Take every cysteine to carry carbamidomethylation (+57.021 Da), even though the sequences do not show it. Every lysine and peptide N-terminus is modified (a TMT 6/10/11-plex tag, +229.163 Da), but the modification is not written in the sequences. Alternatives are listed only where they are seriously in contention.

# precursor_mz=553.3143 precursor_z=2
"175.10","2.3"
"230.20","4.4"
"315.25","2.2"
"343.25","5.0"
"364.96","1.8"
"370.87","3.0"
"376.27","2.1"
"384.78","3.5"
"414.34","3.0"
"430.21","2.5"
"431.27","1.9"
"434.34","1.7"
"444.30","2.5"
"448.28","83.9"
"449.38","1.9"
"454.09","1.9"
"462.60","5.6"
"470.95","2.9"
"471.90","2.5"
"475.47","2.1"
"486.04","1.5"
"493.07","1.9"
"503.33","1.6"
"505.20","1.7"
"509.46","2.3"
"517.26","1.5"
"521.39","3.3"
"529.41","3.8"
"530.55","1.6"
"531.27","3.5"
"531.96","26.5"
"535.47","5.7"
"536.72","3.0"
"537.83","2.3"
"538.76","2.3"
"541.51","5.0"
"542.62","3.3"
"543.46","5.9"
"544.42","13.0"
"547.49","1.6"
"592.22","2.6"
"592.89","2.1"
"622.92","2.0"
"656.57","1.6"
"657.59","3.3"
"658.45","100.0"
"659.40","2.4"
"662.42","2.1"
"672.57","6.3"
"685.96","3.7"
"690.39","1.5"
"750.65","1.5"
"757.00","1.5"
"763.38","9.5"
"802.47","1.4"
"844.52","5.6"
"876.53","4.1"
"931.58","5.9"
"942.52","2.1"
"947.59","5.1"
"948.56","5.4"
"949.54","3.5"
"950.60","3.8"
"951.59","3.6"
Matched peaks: y1 = 175.10; y3 = 448.28; y5 = 662.42; y6 = 763.38; b1 = 343.25; b2 = 444.30; b3 = 543.46; b4 = 658.45; b5 = 844.52; b6 = 931.58; y3-18 = 430.21; a1 = 315.25; p-18(2+) = 544.42; y3 M+1 = 449.38; b4 M+1 = 659.40
Potential peptides:
- LTVDWSR [99%]
Modifications: only the fixed ones
From protein: Centrosome-associated protein CEP250 (CEP250, Q9BV73)
Residues: 141-147
Protein's organism: Homo sapiens
Measured neutral mass: 1104.614 Da

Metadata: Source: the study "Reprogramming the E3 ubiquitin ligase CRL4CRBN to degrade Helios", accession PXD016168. The analysed material came from Homo sapiens. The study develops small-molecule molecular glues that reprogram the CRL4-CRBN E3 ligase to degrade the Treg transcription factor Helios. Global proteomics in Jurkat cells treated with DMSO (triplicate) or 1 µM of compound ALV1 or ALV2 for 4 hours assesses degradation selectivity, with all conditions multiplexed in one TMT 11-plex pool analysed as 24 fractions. Sample conditions: run type: fraction series; strain: Jurkat; material: cells; health: T-cell acute lymphoblastic leukemia cell line; time: 4 hours; tmt channels: vehicle (DMSO) x3, ALV1 1 µM, ALV2 1 µM; fraction: 23. Protease for the digest: trypsin. Note that the data were acquired on Orbitrap Fusion Lumos with CID fragmentation. Fragment tolerance: 0.5 m/z.